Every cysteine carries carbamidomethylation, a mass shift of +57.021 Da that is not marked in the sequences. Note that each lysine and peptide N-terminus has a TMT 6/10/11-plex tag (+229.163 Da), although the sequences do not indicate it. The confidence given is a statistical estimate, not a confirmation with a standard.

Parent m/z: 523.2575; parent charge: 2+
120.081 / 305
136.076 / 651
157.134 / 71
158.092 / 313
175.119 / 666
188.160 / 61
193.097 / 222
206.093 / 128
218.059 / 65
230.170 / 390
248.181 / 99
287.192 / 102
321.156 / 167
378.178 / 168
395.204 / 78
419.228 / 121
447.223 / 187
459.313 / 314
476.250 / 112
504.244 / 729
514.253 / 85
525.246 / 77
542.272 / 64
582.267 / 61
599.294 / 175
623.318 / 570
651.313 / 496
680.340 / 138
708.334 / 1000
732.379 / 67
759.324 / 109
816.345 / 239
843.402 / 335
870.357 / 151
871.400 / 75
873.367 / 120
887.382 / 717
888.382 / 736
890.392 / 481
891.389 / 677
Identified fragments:
708.334  b5
504.244  b3
175.119  y1
136.076  immonium Y
623.318  a4
651.313  b4
230.170  cleaved tag
843.402  a6
158.092  y1-NH3
120.081  immonium F
447.223  b2
599.294  y5
378.178  y3-NH3
321.156  y2-NH3
680.340  a5
419.228  a2
476.250  a3
759.324  y6
287.192  b1
514.253  prec-H2O²⁺
395.204  y3
525.246  y4-NH3
871.400  b6
218.059  internal CG
542.272  y4
582.267  y5-NH3
Best match: GCGFGYR
Probability: 99%
Molecular formula: C43[13C]4H69N12[15N]O12S
Theoretical neutral mass: 1044.5014 Da
Mass error: -0.9 ppm
Order taken from the database: none

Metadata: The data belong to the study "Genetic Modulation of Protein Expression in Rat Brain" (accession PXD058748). This one is from Rattus norvegicus. Sample conditions: material: whole brain. The peptides come from proteins digested with trypsin. Setup: Orbitrap Fusion, HCD.